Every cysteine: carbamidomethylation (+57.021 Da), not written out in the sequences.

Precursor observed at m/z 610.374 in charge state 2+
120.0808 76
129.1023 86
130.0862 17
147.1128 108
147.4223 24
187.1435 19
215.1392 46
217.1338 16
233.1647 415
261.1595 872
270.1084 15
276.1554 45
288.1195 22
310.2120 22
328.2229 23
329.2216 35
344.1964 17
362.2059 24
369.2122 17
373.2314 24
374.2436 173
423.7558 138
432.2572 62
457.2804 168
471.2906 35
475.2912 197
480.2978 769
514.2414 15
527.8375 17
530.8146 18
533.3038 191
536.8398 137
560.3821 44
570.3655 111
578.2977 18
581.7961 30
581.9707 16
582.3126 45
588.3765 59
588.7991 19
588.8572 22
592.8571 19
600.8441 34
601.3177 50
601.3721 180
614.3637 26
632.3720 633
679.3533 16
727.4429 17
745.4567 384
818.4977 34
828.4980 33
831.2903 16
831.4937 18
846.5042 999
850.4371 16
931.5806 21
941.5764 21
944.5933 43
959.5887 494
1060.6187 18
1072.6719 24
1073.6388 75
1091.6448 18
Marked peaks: 147.1128: y1 +K, 276.1554: y2 +E, 432.2572: y3 +R, 533.3038: y4 +T, 632.3720: y5 +V, 745.4567: y6 +I, 373.2314: y6²⁺, 846.5042: y7 +T, 423.7558: y7²⁺, 959.5887: y8 +I, 480.2978: y8²⁺, 1072.6719: y9 +L, 536.8398: y9²⁺, 261.1595: b2 +FL, 374.2436: b3 +I, 475.2912: b4 +T, 588.3765: b5 +I, 944.5933: b8 +VTR, 1073.6388: b9 +E, 129.1023: y1-H2O, 130.0862: y1-NH3, 614.3637: y5-H2O, 727.4429: y6-H2O, 828.4980: y7-H2O, 941.5764: y8-H2O, 471.2906: y8-H2O²⁺, 527.8375: y9-H2O²⁺, 457.2804: b4-H2O, 570.3655: b5-H2O, 233.1647: a2, 560.3821: a5, 601.3721: precursor-H2O²⁺, 187.1435: int IT-CO, 215.1392: int IT, 310.2120: int LIT-H2O, 328.2229: int LIT, 120.0808: immonium F
Best match: FLITIVTREK, very high
Bonds covered: 9 of 9 | Measured neutral mass: 1218.733 Da

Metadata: Conditions of this sample: run type: standard. Ion dissociation was performed by HCD. These are synthetic peptides, not a digest.